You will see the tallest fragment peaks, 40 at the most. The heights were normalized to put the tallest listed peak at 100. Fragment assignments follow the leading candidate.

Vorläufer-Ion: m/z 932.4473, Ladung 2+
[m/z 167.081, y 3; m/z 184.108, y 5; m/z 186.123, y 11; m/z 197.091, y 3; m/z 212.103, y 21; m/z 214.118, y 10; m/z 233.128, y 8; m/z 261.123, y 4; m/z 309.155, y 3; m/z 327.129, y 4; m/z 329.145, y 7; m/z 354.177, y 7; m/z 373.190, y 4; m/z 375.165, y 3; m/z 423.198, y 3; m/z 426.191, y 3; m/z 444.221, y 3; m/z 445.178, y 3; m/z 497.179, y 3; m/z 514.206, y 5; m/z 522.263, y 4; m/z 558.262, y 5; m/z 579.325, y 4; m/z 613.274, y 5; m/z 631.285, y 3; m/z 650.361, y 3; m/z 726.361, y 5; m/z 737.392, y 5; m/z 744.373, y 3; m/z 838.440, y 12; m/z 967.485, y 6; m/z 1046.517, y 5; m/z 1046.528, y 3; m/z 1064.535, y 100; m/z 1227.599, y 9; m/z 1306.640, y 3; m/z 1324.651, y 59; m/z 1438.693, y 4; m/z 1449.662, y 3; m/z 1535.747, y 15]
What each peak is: y_5 579.325; y_6 +A 650.361; y_7 +S 737.392; y_8 +T 838.440; y_9 +E 967.485; y_10 +P 1064.535; y_11 +Y 1227.599; y_12 +P 1324.651; y_13 +N 1438.693; y_14 +P 1535.747; b_2 +NV 214.118; b_3 +D 329.145; y_10-H2O 1046.528; y_12-H2O 1306.640; b_2-NH3 197.091; a_2 186.123; PN-CO internal 184.108; PN internal 212.103; PY-CO internal 233.128; PY internal 261.123; PNP internal 309.155; DPN internal 327.129; NPY internal 375.165
Candidate: NVDPNPYPETSAGFLSR
Certainty: near certain, 99%
PTMs: none
Monoisotopic mass: 1862.8799 Da
Precursor error: +0.1 ppm
Explained intensity: 82%
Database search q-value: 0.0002

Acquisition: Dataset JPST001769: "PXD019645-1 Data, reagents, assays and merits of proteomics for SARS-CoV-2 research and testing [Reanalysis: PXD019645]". Enzyme used for proteolysis: trypsin. Data acquired on Orbitrap Fusion Lumos.